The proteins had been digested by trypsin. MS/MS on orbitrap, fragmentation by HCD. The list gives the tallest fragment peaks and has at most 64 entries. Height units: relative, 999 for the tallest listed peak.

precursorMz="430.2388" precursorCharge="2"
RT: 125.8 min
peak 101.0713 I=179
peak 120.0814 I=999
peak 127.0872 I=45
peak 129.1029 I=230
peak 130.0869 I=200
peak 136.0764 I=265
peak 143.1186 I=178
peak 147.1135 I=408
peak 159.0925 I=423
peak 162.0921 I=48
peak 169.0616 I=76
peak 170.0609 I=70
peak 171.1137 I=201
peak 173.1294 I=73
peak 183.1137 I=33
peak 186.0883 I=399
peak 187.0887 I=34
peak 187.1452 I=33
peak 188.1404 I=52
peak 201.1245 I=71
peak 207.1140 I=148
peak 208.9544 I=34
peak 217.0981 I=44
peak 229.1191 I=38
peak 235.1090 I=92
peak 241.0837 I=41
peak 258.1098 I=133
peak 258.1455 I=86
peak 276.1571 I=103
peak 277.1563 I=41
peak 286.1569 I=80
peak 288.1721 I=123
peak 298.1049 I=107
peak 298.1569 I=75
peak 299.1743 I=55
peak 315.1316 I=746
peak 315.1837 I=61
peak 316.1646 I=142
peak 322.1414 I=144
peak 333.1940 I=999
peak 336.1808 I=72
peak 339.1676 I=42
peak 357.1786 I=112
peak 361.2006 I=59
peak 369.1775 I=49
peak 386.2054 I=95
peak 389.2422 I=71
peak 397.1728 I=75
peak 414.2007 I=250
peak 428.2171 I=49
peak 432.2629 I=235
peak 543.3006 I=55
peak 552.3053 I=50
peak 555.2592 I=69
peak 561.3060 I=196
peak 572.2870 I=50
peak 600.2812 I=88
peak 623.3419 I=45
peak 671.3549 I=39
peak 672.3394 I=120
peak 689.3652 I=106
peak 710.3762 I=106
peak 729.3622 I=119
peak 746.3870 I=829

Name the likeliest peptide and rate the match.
{"LGQEVWK": "99%"}

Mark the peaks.
mz,ion
333.1940,y(2)
746.3870,y(6)
315.1316,int(GQE)
159.0925,imm. W
147.1135,y(1)
186.0883,int(GQ)
414.2007,int(GQEV)
432.2629,y(3)
129.1029,y(1)-H2O
171.1137,b(2)
130.0869,y(1)-NH3
561.3060,y(4)
101.0713,imm. Q
143.1186,a(2)
316.1646,y(2)-NH3
258.1098,int(QE)
672.3394,y(5)-NH3
729.3622,y(6)-NH3
357.1786,int(QEV)
689.3652,y(5)
286.1569,int(VW)
336.1808,y(5)-H2O²⁺
201.1245,int(EV-CO)
315.1837,y(2)-H2O
543.3006,y(4)-H2O
299.1743,b(3)
428.2171,b(4)
339.1676,int(QEV-H2O)
671.3549,y(5)-H2O
229.1191,int(EV)

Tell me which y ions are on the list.
y1, y2, y3, y4, y5 and y6.

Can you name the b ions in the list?
b2, b3 and b4.

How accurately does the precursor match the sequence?
The m/z calculates to 430.2373, so the error is +3.6 ppm.